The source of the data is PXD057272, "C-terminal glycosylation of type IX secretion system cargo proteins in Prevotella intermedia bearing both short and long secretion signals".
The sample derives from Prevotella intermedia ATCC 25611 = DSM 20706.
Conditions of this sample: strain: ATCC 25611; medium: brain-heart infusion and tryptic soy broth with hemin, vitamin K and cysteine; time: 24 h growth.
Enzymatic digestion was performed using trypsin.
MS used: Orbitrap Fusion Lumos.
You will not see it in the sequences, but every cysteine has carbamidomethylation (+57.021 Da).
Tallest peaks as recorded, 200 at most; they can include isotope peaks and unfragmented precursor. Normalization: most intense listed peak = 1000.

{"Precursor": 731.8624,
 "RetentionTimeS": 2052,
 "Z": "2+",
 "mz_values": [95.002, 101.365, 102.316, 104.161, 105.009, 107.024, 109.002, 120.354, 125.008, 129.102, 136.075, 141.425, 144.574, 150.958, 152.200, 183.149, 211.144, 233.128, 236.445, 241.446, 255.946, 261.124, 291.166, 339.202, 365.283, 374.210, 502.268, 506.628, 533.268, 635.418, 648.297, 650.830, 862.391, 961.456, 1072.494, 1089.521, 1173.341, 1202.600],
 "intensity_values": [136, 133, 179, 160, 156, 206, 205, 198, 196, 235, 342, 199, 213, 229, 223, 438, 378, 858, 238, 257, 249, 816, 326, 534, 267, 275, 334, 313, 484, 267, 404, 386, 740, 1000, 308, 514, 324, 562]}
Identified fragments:
129.102 → y1-H2O
233.128 → a2
261.124 → b2
291.166 → y3
374.210 → b3
502.268 → b4
533.268 → y5
648.297 → y6
862.391 → y8
961.456 → y9
1072.494 → y10-NH3
1089.521 → y10
1202.600 → y11
Hits:
#1 FP[Oxidation]LQVDVDNQSGK (75%)